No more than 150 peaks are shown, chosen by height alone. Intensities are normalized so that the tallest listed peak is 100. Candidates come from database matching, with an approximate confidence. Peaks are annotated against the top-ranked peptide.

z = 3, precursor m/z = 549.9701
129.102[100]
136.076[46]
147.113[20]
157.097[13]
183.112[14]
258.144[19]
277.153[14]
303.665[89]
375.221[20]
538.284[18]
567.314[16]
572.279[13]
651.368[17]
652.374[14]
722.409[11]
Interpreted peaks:
m/z 147.113: y1 +K
m/z 375.221: y3 +VE
m/z 538.284: y4 +Y
m/z 651.368: y5 +I
m/z 722.409: y6 +A
m/z 129.102: y1-H2O
m/z 258.144: y2-H2O
m/z 567.314: b5-NH3
m/z 277.153: int IY
m/z 136.076: immonium Y
m/z 652.374: y5 isotope
What it could be:
1. QVKVEVDQAIYVEK, probability 90%
Calculated monoisotopic mass: 1646.8879 Da
Precursor mass error: +0.3 ppm
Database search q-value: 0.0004
Protein: Large ribosomal subunit protein bL21 (rplU, Q8DUQ6)
Species: Streptococcus mutans
Observed mass: 1646.888 Da

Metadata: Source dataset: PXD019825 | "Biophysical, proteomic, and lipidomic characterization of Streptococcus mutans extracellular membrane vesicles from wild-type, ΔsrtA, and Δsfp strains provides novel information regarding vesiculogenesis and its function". The sample material stems from Streptococcus mutans serotype C. Recorded for this sample: material: cytoplasmic membrane; medium: Terleckyj defined medium; genotype: wild type. Digest: trypsin. Mass spectrometer: Q Exactive HF.